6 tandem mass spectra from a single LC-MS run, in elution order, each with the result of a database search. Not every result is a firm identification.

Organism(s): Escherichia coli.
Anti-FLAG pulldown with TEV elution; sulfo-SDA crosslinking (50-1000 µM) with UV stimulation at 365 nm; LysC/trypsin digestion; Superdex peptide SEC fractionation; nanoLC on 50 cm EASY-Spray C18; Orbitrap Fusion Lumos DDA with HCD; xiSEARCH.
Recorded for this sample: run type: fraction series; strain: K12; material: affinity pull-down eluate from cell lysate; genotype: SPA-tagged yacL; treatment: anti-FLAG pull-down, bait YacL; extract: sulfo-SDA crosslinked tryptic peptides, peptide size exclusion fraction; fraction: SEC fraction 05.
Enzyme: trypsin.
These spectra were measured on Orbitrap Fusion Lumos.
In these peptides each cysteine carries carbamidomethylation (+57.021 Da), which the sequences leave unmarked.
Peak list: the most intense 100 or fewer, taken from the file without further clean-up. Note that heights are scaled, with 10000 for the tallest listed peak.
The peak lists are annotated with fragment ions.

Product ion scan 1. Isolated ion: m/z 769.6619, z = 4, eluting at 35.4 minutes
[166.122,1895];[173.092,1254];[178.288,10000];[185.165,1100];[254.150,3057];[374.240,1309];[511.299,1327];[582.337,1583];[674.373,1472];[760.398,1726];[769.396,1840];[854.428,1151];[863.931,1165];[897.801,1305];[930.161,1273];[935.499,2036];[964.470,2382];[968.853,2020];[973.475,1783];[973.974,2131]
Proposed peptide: unknown
Precursor neutral mass: 3074.618 Da

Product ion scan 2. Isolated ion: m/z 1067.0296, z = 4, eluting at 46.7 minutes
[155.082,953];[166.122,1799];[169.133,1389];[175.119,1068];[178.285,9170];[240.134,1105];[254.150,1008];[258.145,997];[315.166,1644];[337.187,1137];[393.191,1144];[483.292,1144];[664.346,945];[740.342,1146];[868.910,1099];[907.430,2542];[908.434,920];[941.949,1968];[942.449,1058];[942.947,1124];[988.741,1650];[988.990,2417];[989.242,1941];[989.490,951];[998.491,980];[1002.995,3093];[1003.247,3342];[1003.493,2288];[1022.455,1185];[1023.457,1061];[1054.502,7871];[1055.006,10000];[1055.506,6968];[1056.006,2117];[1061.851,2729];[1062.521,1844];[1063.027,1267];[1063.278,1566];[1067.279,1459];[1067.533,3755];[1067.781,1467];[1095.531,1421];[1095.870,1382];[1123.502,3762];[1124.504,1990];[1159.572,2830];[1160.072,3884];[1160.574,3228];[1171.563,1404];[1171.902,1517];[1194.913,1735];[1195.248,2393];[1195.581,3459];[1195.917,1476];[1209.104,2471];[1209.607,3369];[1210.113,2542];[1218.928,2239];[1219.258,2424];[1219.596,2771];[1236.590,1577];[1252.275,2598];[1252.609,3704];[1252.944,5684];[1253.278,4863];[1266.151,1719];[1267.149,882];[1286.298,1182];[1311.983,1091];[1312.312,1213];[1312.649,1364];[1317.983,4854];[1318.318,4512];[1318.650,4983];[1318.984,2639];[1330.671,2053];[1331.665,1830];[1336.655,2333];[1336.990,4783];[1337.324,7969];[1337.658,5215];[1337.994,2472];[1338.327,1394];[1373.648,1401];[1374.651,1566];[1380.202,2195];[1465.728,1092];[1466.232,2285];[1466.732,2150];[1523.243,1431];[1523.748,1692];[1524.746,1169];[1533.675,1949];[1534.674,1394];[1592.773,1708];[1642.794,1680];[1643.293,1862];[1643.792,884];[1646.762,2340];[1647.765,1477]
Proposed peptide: unknown
Precursor neutral mass: 4264.089 Da

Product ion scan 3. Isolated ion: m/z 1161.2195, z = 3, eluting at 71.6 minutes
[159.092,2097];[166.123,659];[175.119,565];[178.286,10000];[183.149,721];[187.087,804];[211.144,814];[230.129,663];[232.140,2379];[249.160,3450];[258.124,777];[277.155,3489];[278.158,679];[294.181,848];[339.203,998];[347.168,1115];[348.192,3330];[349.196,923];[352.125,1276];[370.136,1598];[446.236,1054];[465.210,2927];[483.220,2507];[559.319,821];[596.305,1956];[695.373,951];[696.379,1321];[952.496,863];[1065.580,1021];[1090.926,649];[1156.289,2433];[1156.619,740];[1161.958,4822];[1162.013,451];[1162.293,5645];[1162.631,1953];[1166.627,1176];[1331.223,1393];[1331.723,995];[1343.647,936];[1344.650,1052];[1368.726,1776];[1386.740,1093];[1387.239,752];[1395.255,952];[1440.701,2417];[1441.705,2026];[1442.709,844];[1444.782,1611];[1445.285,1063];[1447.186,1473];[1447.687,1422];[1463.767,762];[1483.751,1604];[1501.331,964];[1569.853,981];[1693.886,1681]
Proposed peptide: unidentified
Precursor neutral mass: 3480.637 Da

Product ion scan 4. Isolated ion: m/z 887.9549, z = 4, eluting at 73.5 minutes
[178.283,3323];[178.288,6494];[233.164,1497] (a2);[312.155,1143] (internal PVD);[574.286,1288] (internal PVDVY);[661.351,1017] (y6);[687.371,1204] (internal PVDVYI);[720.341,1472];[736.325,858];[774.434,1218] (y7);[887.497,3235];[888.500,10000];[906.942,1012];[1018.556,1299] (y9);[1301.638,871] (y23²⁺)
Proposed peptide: FIPVDVYIPGCPPRPEAYM(+15.99)QALMLLQESIGK
Match probability: 0.55
Precursor neutral mass: 3547.790 Da

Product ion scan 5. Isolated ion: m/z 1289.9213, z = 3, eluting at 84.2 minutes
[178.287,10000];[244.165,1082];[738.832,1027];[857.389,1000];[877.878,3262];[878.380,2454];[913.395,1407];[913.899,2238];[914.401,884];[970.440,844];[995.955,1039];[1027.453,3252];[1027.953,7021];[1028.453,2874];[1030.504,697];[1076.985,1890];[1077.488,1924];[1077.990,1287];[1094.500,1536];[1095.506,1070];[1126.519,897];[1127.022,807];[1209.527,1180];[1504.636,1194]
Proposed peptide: unidentified
Precursor neutral mass: 3866.742 Da

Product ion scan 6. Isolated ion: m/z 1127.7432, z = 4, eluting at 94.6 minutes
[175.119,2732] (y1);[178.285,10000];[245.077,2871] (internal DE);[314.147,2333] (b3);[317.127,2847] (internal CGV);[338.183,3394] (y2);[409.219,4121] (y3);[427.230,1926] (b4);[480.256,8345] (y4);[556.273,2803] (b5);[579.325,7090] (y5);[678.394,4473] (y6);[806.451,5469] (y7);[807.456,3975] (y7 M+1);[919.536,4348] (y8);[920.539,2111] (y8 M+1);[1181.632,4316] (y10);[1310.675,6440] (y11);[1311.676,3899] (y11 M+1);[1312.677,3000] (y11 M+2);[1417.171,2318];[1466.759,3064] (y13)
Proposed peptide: ANQLEFAGDEM(+15.99)EEGMNYYDEESLSLCGVEDFLQVVAAYR
Match probability: 0.45
Runners-up: ANQLEFAGDEMEEGM(+15.99)NYYDEESLSLCGVEDFLQVVAAYR (0.40)
From protein: UPF0231 protein YacL (yacL, P0A8E6)
Precursor neutral mass: 4506.944 Da